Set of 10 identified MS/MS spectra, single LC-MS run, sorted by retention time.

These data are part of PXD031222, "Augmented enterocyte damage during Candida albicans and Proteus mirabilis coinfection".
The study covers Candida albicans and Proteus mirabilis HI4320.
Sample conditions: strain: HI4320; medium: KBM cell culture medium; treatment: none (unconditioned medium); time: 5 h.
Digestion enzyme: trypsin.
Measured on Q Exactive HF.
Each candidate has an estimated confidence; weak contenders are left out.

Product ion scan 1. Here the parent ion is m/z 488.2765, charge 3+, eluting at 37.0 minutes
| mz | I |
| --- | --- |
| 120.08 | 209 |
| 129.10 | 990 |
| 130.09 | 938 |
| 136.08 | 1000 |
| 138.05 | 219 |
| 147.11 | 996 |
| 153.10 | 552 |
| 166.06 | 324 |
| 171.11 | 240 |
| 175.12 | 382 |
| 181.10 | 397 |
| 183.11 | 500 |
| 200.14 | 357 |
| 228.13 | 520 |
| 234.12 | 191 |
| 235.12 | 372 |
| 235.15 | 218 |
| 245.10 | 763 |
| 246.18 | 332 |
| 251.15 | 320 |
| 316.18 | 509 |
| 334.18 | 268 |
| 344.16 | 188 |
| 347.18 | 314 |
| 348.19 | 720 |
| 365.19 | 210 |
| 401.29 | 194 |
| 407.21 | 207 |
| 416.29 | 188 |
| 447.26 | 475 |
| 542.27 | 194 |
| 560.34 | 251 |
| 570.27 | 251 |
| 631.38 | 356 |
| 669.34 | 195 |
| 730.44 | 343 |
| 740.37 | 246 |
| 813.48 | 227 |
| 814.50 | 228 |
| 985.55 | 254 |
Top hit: INIHPTHAYVAVK
How sure: highly likely, 90%
Mass error: -1.1 ppm; Protein: ATP-dependent RNA helicase DbpA (dbpA, B4EU48); Location: 418-430; Protein's organism: Proteus mirabilis; Observed mass: 1461.808 Da
Fragment ions: 129.10 [y1-H2O], 130.09 [y1-NH3], 136.08 [imm(Y)], 147.11 [y1], 200.14 [a2], 228.13 [b2], 246.18 [y2], 334.18 [internal-AYV], 365.19 [internal-NIH], 416.29 [y4], 570.27 [internal-PTHAY], 669.34 [internal-PTHAYV], 985.55 [y9]

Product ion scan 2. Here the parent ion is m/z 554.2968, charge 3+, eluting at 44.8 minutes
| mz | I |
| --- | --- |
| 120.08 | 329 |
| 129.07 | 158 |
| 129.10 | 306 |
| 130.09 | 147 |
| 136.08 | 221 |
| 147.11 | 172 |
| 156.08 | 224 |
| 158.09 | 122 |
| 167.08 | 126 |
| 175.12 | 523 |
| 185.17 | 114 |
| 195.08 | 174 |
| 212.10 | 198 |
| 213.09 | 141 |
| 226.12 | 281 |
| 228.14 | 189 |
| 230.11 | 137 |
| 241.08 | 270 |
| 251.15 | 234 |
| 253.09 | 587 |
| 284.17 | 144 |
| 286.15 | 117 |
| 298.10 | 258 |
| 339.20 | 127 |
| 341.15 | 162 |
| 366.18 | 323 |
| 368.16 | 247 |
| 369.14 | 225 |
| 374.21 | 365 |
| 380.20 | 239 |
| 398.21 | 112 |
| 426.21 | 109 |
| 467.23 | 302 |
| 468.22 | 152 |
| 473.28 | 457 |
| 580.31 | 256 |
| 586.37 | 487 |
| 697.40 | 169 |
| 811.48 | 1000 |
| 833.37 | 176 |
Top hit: QEGAVLHDPQLVAQR
How sure: highly likely, 90%
Mass error: -0.4 ppm; Protein: 5-oxoprolinase subunit A (pxpA, B4EWE9); Location: 183-197; Protein's organism: Proteus mirabilis; Observed mass: 1659.869 Da
Fragment ions: 129.07 [internal-GA], 158.09 [y1-NH3], 175.12 [y1], 213.09 [internal-DP], 226.12 [internal-PQ], 228.14 [internal-GAV], 230.11 [a2], 241.08 [b2-NH3], 251.15 [internal-LH], 253.09 [internal-HD], 286.15 [y2-NH3], 298.10 [b3-NH3], 339.20 [internal-PQL], 341.15 [internal-DPQ], 366.18 [internal-LHD], 368.16 [b4-H2O], 369.14 [b4-NH3], 374.21 [y3], 467.23 [b5-H2O], 473.28 [y4], 580.31 [b6-H2O], 586.37 [y5], 697.40 [y6-NH3], 811.48 [y7]

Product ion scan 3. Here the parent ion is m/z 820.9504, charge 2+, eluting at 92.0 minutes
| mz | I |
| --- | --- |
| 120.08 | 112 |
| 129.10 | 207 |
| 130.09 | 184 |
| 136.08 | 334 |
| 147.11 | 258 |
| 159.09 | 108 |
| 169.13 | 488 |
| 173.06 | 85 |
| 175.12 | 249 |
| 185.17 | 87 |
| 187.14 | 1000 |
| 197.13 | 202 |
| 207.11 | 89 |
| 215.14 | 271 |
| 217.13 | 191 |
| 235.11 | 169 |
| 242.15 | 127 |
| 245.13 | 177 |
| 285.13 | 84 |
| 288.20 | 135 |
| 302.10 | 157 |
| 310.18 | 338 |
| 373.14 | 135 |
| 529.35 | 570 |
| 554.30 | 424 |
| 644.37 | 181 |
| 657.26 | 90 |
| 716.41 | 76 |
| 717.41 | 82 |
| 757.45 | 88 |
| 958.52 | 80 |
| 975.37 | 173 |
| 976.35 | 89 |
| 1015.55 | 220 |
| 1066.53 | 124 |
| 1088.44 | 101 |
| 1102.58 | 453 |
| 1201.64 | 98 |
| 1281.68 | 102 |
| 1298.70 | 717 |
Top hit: TLQPVSGSNIDLQLR
How sure: almost certain, 99%
Mass error: -1.9 ppm; Protein: Bifunctional aspartokinase/homoserine dehydrogenase (metL, B4F180); Location: 275-289; Protein's organism: Proteus mirabilis; Observed mass: 1639.886 Da
Fragment ions: 175.12 [y1], 187.14 [a2], 197.13 [b2-H2O], 215.14 [b2], 242.15 [internal-LQ], 288.20 [y2], 529.35 [y4], 644.37 [y5], 757.45 [y6], 958.52 [y8], 1015.55 [y9], 1102.58 [y10], 1201.64 [y11], 1281.68 [y12-NH3], 1298.70 [y12]

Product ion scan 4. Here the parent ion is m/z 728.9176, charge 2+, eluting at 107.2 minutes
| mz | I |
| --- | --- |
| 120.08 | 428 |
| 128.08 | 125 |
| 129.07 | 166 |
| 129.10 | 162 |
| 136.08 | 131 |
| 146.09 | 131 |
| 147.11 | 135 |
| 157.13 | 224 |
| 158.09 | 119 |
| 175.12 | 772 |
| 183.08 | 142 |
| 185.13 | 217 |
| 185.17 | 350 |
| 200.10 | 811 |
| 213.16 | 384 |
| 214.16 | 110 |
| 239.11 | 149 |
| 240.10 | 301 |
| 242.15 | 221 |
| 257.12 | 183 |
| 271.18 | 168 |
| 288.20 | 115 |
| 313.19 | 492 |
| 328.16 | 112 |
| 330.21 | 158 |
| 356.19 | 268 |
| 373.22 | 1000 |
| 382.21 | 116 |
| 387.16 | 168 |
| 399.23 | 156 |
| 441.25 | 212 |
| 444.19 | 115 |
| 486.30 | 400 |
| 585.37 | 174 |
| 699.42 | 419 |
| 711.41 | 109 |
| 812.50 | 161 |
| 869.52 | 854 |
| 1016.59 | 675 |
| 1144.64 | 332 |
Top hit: IAQQFGLNVLPTR
How sure: almost certain, 99%
Mass error: +0.6 ppm; Protein: NAD(P)/FAD-dependent oxidoreductase (PMI3012, B4F022); Location: 176-188; Protein's organism: Proteus mirabilis; Observed mass: 1455.821 Da
Fragment ions: 120.08 [imm(F)], 157.13 [a2], 158.09 [y1-NH3], 175.12 [y1], 185.13 [b2], 185.17 [internal-VL-CO], 200.10 [internal-AQ], 213.16 [internal-VL], 257.12 [internal-QQ], 313.19 [b3], 328.16 [internal-AQQ], 356.19 [y3-NH3], 373.22 [y3], 441.25 [b4], 486.30 [y4], 585.37 [y5], 699.42 [y6], 812.50 [y7], 869.52 [y8], 1016.59 [y9], 1144.64 [y10]

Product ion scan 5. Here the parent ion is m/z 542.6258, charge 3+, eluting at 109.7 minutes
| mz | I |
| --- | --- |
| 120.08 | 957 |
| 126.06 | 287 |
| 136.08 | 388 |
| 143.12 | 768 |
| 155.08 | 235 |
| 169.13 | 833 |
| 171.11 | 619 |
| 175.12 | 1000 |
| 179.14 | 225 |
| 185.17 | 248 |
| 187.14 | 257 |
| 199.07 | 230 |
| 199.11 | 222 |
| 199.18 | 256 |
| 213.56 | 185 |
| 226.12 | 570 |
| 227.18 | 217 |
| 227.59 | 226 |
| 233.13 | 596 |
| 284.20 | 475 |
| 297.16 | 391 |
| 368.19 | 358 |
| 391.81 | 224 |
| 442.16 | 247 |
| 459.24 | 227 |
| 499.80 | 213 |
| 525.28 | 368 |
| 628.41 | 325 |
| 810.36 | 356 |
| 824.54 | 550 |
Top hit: GIILPPPQGYMHFR
How sure: highly likely, 90%
Mass error: +0.5 ppm; Protein: Sucrose-6-phosphate hydrolase (cscA, B4F1Q7); Location: 146-159; Protein's organism: Proteus mirabilis; Observed mass: 1624.856 Da
Fragment ions: 120.08 [imm(F)], 136.08 [imm(Y)], 143.12 [a2], 171.11 [b2], 175.12 [y1], 284.20 [b3], 459.24 [y3], 810.36 [y6]

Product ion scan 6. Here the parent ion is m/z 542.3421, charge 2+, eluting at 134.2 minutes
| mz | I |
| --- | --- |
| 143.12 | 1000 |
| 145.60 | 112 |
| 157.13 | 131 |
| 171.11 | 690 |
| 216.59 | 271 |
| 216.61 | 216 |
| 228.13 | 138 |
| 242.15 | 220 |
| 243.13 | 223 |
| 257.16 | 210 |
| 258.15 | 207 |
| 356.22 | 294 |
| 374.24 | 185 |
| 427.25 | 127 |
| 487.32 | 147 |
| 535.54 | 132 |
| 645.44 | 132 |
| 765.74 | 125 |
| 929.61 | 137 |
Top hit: GIALLELVQK
How sure: highly likely, 90%
Mass error: -0.3 ppm; Protein: Transposase (PMI2627, B4EXZ5); Location: 174-183; Protein's organism: Proteus mirabilis; Observed mass: 1082.670 Da
Fragment ions: 143.12 [a2], 171.11 [b2], 228.13 [internal-VQ], 242.15 [b3], 243.13 [internal-LE], 257.16 [y2-H2O], 258.15 [y2-NH3], 356.22 [y6-H2O^2], 374.24 [y3], 487.32 [y4]

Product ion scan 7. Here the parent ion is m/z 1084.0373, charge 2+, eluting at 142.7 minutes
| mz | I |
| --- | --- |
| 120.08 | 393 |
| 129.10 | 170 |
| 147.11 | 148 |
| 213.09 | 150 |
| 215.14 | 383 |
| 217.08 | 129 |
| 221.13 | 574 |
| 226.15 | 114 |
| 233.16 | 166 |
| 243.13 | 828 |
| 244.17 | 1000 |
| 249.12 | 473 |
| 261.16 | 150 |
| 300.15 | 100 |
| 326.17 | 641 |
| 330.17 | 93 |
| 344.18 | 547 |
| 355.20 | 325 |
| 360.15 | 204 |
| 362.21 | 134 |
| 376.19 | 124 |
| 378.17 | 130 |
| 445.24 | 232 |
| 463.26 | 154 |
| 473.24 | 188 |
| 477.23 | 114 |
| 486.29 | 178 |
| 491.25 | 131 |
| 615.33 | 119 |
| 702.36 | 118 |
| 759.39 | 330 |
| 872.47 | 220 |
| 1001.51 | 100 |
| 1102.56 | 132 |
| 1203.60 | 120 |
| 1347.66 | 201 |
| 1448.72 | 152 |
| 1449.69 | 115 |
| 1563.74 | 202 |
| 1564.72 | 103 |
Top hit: LETFLDTGSTTELGSELEPK
How sure: almost certain, 99%
Mass error: +1.0 ppm; Protein: Acetyl-coenzyme A carboxylase carboxyl transferase subunit beta (accD, B4EZF5); Location: 63-82; Protein's organism: Proteus mirabilis; Observed mass: 2166.060 Da
Fragment ions: 120.08 [imm(F)], 129.10 [y1-H2O], 147.11 [y1], 215.14 [a2], 217.08 [internal-DT], 221.13 [internal-TF-CO], 226.15 [y2-H2O], 233.16 [internal-FL-CO], 243.13 [b2], 244.17 [y2], 249.12 [internal-TF], 261.16 [internal-FL], 300.15 [internal-ELG], 326.17 [b3-H2O], 330.17 [internal-LDT], 344.18 [b3], 355.20 [y3-H2O], 360.15 [internal-ETF-H2O], 362.21 [internal-TFL], 376.19 [internal-FLD], 378.17 [internal-ETF], 463.26 [a4], 473.24 [b4-H2O], 477.23 [internal-TFLD], 486.29 [y4], 491.25 [b4], 615.33 [y5], 702.36 [y6], 759.39 [y7], 872.47 [y8], 1001.51 [y9], 1102.56 [y10], 1203.60 [y11], 1347.66 [y13], 1448.72 [y14], 1563.74 [y15]

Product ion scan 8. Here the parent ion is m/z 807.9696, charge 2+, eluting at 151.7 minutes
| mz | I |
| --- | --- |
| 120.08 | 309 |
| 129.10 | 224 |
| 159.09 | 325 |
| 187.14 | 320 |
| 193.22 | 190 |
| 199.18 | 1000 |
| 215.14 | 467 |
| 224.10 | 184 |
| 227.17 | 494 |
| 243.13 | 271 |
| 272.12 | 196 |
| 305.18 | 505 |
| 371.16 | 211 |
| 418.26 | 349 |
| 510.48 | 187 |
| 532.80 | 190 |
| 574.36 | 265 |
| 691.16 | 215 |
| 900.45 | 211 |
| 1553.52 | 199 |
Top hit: LIGTTLEVVDGVLTGK
How sure: highly likely, 90%
Mass error: +0.4 ppm; Protein: Phosphotransferase/phosphoserine phosphatase (PMI2382, B4EW70); Location: 140-155; Protein's organism: Proteus mirabilis; Observed mass: 1613.925 Da
Fragment ions: 129.10 [y1-H2O], 187.14 [internal-TL-CO], 199.18 [a2], 215.14 [internal-TL], 227.17 [b2], 243.13 [internal-LE], 272.12 [internal-VDG], 305.18 [y3], 418.26 [y4], 574.36 [y6]

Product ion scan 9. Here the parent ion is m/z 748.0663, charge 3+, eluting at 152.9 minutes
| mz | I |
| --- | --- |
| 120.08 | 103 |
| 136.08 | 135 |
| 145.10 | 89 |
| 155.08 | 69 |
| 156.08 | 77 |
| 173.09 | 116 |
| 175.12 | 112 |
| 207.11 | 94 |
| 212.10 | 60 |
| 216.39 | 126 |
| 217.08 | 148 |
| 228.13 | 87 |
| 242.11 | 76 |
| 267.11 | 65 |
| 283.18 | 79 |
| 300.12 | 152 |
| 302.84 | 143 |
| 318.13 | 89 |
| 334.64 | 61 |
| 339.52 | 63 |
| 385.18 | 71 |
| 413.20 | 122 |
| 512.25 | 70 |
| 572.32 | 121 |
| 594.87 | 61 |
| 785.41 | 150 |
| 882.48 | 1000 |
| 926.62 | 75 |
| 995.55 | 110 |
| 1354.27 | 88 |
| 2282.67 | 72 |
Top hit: SETLYNLAQQVIPGGVNSPVR
How sure: highly likely, 90%
Mass error: +0.8 ppm; Protein: Glutamate-1-semialdehyde 2,1-aminomutase (hemL, B4EUE1); Location: 4-24; Protein's organism: Proteus mirabilis; Observed mass: 2241.177 Da
Fragment ions: 136.08 [imm(Y)], 155.08 [internal-PG], 175.12 [y1], 212.10 [internal-PGG], 217.08 [b2], 228.13 [internal-NL], 300.12 [b3-H2O], 318.13 [b3], 413.20 [b4-H2O], 572.32 [y5], 785.41 [y8], 882.48 [y9], 995.55 [y10]

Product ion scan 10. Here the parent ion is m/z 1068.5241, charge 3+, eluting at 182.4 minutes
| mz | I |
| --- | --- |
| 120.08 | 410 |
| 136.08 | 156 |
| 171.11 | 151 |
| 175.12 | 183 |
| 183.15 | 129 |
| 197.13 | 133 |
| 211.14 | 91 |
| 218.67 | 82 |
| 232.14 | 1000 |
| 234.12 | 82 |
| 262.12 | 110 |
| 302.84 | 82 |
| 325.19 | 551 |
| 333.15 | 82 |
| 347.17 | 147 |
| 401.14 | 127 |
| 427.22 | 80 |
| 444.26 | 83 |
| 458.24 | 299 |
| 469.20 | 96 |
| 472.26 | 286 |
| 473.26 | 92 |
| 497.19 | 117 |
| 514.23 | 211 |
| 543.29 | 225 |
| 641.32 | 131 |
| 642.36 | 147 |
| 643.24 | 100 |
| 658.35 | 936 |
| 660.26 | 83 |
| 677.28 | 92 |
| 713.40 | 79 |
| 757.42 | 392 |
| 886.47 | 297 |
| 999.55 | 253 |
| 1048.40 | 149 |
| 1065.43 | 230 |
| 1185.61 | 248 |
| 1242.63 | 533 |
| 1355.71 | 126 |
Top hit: DGNNLYC(cam)EVPINFAVAALGGEIEVPTLDGR
How sure: highly likely, 90%
Mass error: -3.1 ppm; Protein: Chaperone protein DnaJ (dnaJ, B4F2V6); Location: 261-290; Protein's organism: Proteus mirabilis; Observed mass: 3202.550 Da
Fragment ions: 120.08 [imm(F)], 136.08 [imm(Y)], 171.11 [internal-AV], 175.12 [y1], 183.15 [internal-PI-CO], 197.13 [internal-VP], 211.14 [internal-PI], 232.14 [y2], 234.12 [internal-NF-CO], 262.12 [internal-NF], 325.19 [internal-PIN], 333.15 [internal-NFA], 347.17 [y3], 401.14 [b4], 472.26 [internal-PINF], 497.19 [b5-NH3], 514.23 [b5], 543.29 [y5-H2O], 641.32 [y6-NH3], 642.36 [internal-PINFAV], 658.35 [y6], 660.26 [b6-NH3], 677.28 [b6], 757.42 [y7], 886.47 [y8], 999.55 [y9], 1048.40 [b9-NH3], 1065.43 [b9], 1185.61 [y11], 1242.63 [y12], 1355.71 [y13]